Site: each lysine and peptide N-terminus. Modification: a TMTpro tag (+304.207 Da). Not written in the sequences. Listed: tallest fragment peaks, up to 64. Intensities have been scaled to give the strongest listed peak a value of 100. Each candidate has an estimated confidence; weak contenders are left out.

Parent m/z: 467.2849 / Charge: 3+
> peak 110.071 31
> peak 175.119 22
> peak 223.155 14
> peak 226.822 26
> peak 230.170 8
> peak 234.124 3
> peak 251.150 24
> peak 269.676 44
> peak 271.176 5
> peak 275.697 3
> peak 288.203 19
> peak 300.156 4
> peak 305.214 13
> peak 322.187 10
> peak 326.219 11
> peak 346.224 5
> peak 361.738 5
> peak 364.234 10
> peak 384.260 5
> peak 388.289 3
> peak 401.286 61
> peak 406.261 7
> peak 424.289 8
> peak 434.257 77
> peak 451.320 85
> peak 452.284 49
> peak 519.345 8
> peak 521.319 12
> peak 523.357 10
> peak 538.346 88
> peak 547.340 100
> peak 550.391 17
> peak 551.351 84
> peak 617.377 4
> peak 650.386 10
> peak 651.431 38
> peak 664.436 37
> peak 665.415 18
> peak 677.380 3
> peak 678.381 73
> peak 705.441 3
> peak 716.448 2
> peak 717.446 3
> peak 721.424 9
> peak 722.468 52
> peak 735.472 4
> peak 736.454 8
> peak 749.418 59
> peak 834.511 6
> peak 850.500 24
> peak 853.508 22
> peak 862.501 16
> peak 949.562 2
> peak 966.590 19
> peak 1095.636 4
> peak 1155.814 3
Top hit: ELMALHLLR
Match probability: 0.99
Alternative assignments: n/a
Mods: only the fixed ones
Intensity explained: 68%
Backbone bonds with an ion: 8 of 8
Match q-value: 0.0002
Protein's organism: Bdellovibrio bacteriovorus
Neutral mass: 1398.833 Da
Order not shown by the fragments: none
Annotation:
  547.340 b2
  538.346 y4
  434.257 b1
  678.381 b3
  401.286 y3
  749.418 b4
  722.468 y6
  269.676 y4 2+
  651.431 y5
  110.071 immonium H
  251.150 internal LH
  853.508 y7
  175.119 y1
  288.203 y2
  966.590 y8
  862.501 b5
  223.155 internal LH-CO
  305.214 tag ion
  521.319 y4-NH3
  326.219 y5 2+
  650.386 a3
  364.234 internal LHL
  322.187 internal ALH
  721.424 a4
  519.345 a2
  406.261 a1
  834.511 a5
  384.260 y3-NH3
  361.738 y6 2+
  271.176 y2-NH3
  705.441 y6-NH3
  949.562 y8-NH3

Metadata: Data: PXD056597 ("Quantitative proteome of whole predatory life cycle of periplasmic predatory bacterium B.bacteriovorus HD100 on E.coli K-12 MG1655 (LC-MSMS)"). Source species: Bdellovibrio bacteriovorus HD100. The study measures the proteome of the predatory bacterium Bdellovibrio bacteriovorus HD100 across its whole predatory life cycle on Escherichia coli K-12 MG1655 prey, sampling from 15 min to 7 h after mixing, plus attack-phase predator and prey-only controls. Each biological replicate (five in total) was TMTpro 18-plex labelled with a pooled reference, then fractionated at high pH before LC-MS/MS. Sample conditions: strain: HD100 and K-12 MG1655; material: cell pellet; genotype: wild type; medium: Ca/HEPES buffer. For digestion, trypsin was used. Acquisition was done on Orbitrap Fusion Lumos.